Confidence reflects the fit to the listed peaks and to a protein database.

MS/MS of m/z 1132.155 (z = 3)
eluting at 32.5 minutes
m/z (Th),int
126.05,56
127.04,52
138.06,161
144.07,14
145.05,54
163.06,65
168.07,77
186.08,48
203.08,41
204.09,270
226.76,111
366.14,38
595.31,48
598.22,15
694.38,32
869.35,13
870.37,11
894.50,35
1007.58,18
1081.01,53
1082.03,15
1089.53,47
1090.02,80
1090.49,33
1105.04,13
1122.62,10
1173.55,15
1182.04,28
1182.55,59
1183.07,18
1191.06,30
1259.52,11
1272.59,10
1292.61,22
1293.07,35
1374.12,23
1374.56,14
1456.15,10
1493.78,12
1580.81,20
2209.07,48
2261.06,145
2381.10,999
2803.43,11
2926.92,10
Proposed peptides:
* GDSSN[Glycan:HexNAc2Hex5]HSSGNLDISIVGDYIK - 90%
Modified residues: an N-glycan of composition HexNAc2Hex5 on N5
Elemental formula: C137H220N28O71
Calculated monoisotopic mass: 3393.4465 Da
Matched intensity: 65%
Bond coverage: 7 of 20
Residues whose order the peaks leave open: G1-H6, S8-L11, S14-I15, G17-K21
Annotated peaks: 2381.10 Y1 | 204.09 HexNAc oxonium | 138.06 HexNAc fragment oxonium | 168.07 HexNAc-2H2O oxonium | 595.31 y5 | 186.08 HexNAc-H2O oxonium | 1089.53 Y0++ | 366.14 HexHexNAc oxonium | 894.50 y8 | 694.38 y6 | 1191.06 Y1++ | 1292.61 Y2++ | 1580.81 y15 | 1007.58 y9 | 598.22 b6 | 144.07 HexNAc fragment oxonium | 1493.78 y14 | 1122.62 y10

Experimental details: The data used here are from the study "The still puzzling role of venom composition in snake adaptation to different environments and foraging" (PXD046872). The sample: material: venom (pooled per species); extract: in-solution tryptic digest (FASP); setting: wild-caught, Amazon rainforest. Digestion of the proteins employed trypsin. The peptides were measured on Orbitrap Exploris 480.